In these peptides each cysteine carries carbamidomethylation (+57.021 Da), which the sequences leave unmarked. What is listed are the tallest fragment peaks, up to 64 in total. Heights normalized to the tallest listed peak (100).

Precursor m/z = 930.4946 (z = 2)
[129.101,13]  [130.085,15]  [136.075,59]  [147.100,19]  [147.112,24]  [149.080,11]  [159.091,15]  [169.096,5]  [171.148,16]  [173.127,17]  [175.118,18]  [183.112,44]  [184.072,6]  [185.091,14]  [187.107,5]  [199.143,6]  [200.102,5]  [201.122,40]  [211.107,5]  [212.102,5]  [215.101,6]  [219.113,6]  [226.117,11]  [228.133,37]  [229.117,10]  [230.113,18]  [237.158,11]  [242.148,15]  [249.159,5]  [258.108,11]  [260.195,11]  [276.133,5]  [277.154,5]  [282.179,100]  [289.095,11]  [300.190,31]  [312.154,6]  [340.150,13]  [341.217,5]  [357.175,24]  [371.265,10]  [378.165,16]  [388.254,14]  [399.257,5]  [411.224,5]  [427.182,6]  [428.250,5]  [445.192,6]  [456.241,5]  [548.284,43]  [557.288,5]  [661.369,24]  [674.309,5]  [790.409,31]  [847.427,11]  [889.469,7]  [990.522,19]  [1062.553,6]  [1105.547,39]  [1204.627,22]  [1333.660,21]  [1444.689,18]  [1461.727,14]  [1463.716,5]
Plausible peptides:
1. VTVVQEVDTVEICGALK, almost certain
Chemical formula: C80H138N20O28S
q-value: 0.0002
Measured neutral mass: 1858.975 Da
Peak labels:
ion	m/z
y1-H2O	129.101
y1-NH3	130.085
y1	147.112
internal VV-CO	171.148
a2	173.127
b2-H2O	183.112
internal VD-CO	187.107
internal VV	199.143
b2	201.122
internal EV-H2O	211.107
internal VD	215.101
internal VQ	228.133
internal EV	229.117
internal QE-CO	230.113
internal GAL	242.148
internal QE	258.108
y2	260.195
b3-H2O	282.179
internal CGA	289.095
b3	300.190
internal VQE	357.175
a4	371.265
y4	388.254
b4	399.257
internal TVVQ	428.250
internal EVDT	445.192
internal VVQE	456.241
y5	548.284
y6	661.369
y7	790.409
y8	889.469
y9	990.522
y10	1105.547
y11	1204.627
y12	1333.660
y13-NH3	1444.689
y13	1461.727

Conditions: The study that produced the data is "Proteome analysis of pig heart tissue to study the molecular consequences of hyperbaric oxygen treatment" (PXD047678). The sample analysed here came from Sus scrofa domesticus. Sample details: material: heart tissue (left ventricle); treatment: control (normobaric ventilation); extract: Triton X-100 insoluble pellet (myofilaments). The protein sample was treated with trypsin for digestion. These are HCD spectra acquired on Q Exactive.